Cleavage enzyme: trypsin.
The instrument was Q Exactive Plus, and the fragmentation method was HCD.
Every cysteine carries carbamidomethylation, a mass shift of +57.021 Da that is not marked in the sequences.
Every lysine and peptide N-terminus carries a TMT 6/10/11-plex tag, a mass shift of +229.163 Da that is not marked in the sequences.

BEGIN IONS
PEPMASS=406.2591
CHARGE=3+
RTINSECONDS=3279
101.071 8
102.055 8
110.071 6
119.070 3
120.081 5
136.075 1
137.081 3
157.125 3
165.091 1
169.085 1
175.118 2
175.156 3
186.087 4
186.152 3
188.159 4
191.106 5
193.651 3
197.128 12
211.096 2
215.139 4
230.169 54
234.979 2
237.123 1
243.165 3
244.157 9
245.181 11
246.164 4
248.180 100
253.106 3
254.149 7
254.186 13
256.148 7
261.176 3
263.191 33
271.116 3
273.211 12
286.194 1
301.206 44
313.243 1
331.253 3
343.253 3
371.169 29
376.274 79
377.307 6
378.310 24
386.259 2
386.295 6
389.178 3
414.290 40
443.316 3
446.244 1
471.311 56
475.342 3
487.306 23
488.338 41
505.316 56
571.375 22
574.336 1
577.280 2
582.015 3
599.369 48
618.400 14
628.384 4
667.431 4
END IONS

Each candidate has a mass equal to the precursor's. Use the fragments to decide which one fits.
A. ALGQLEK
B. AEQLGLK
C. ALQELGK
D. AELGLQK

Option A. Count the b and y ions that match: 7 for A, 3 for B, 3 for C and 2 for D.

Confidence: 98%
Peak identities:
  101.071 imm(Q)
  102.055 imm(E)
  186.087 int. GQ
  230.169 tag ion
  244.157 y2-H2O++
  273.211 a1
  301.206 b1
  376.274 y1
  386.295 a2
  414.290 b2
  443.316 a3
  471.311 b3
  487.306 y2-H2O
  505.316 y2
  571.375 a4
  599.369 b4
  618.400 y3